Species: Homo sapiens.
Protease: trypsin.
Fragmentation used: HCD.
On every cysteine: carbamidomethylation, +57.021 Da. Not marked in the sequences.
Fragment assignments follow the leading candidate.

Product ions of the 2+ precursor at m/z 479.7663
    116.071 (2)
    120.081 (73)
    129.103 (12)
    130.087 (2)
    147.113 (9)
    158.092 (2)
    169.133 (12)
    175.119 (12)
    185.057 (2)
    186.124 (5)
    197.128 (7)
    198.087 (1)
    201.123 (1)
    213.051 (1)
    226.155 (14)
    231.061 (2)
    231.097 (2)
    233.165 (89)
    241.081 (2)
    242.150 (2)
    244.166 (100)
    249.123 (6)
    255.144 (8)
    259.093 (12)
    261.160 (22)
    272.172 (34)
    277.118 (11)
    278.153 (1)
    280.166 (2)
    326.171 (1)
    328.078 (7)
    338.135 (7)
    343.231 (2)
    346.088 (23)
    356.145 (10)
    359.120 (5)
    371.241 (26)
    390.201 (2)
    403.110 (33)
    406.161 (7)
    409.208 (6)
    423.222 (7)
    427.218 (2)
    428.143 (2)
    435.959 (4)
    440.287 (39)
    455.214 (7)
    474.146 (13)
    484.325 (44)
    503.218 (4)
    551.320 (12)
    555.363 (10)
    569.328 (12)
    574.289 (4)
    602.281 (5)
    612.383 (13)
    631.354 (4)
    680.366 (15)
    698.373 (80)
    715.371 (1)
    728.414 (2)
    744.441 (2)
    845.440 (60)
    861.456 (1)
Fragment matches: y1 +K (147.11), y2 +P (244.17), y3 +V (343.23), y4 +P (440.29), y5 +E (569.33), y6 +Q[+0.9840] (698.37), y7 +F (845.44), y7^2 (423.22), b2 +LF (261.16), b3 +Q[+0.9840] (390.20), b6 +EPV (715.37), y1-H2O (129.10), y1-NH3 (130.09), y2-H2O (226.16), y5-H2O (551.32), y6-H2O (680.37), a2 (233.17), int. PV-CO (169.13), int. PV (197.13), int. Q[+0.9840]E-CO (231.10), int. Q[+0.9840]E-H2O (241.08), int. FQ[+0.9840]-CO (249.12), int. Q[+0.9840]E (259.09), int. FQ[+0.9840] (277.12), int. EPV (326.17), int. Q[+0.9840]EP-H2O (338.14), int. Q[+0.9840]EP (356.15), int. FQ[+0.9840]E (406.16), int. Q[+0.9840]EPV (455.21), int. FQ[+0.9840]EP (503.22), immonium F (120.08)
Sequence: LFQ[+0.9840]EPVPK (high, 99%)
Mods: deamidation on Q3
Elemental formula: C46H71N9O13
Mass error: +1.0 ppm
Backbone bonds with an ion: 7 of 7
Stretches of unproven order: none